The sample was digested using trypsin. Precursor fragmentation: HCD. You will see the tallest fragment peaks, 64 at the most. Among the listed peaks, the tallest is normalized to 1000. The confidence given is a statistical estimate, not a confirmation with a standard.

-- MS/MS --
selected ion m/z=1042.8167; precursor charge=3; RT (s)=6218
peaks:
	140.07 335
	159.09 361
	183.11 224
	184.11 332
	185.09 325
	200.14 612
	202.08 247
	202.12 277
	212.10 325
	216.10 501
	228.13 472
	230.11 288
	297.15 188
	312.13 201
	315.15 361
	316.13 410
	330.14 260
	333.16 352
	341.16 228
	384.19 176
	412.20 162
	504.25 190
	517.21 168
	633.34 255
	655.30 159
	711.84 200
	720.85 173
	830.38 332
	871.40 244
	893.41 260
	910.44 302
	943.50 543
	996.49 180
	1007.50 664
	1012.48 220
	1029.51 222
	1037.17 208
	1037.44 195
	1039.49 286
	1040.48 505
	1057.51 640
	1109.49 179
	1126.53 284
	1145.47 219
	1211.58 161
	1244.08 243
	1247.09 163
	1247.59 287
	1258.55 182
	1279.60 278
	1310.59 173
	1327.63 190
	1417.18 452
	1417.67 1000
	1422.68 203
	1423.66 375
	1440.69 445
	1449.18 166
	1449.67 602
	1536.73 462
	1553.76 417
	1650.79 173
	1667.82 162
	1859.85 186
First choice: QTPGWAWEDRPSSTGSTQFPYNPLTM[Oxidation]R, uncertain
Observed mass: 3125.428 Da
Fragment matches: imm W at 159.09, a2 at 202.12, y3++ at 212.10, b2 at 230.11, b4 at 384.19, y8++ at 504.25, y5 at 633.34, y7-NH3 at 893.41, y7 at 910.44, y8-CH4SO at 943.50, y8 at 1007.50, y25++ at 1449.18